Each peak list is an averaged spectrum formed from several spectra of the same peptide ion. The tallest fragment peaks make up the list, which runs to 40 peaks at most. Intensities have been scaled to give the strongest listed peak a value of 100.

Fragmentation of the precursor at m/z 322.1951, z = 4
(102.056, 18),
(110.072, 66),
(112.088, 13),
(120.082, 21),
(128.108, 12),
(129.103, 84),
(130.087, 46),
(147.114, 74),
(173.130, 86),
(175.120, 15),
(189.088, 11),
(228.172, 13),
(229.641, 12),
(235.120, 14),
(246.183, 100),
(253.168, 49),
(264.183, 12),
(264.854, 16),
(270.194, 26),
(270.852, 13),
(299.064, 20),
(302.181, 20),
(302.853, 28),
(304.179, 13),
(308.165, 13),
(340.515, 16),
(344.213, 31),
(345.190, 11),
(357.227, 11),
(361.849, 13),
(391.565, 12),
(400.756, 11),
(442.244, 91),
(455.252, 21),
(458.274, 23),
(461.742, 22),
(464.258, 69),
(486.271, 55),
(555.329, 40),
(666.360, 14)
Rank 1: LRSEIGRLDVK (99%)
Elemental formula: C55H100N18O17
Backbone bonds with an ion: 7 of 10
Order not shown by the fragments: G6-D9
Assignments: 147.114: y1, 246.183: y2, 344.213: y6(2+), 400.756: y7(2+), 391.565: y10(3+), 270.194: b2, 357.227: b3, 486.271: b4, 129.103: y1-H2O, 130.087: y1-NH3, 228.172: y2-H2O, 253.168: b2-NH3, 458.274: a4, 442.244: internal GRLD, 102.056: immonium E, 112.088: immonium R-NH3

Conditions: Taxon: Escherichia coli. Frag. method: HCD.